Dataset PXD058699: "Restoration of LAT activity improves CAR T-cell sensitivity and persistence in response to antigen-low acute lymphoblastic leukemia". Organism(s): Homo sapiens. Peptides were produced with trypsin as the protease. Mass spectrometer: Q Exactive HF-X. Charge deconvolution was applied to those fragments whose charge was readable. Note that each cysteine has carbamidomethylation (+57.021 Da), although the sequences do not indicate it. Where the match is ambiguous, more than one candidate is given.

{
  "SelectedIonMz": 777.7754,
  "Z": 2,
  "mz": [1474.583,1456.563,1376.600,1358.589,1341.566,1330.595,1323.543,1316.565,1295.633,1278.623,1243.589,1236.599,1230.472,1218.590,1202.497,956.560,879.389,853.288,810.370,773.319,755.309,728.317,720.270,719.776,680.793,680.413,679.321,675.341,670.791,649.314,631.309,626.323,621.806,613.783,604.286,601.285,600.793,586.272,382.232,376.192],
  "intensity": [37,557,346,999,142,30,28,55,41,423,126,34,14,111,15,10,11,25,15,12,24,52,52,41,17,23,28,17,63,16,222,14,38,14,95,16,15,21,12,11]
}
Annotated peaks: y3 = 376.192 | y5 = 604.286 | y5-H2O = 586.272 | y7-H3PO4 = 810.370 | b3-H3PO4 = 382.232 | b6-H3PO4 = 853.288
Plausible peptides:
1) RS(ph)RS(ph)HS(ph)PMSNR	high
Formula: C50H90N23O26P3S
Theoretical neutral mass: 1553.5361 Da
Bonds covered: 2 of 10
Protein's organism: Homo sapiens
Measured neutral mass: 1553.536 Da
Order not shown by the fragments: R1-S6, P7-M8, S9-R11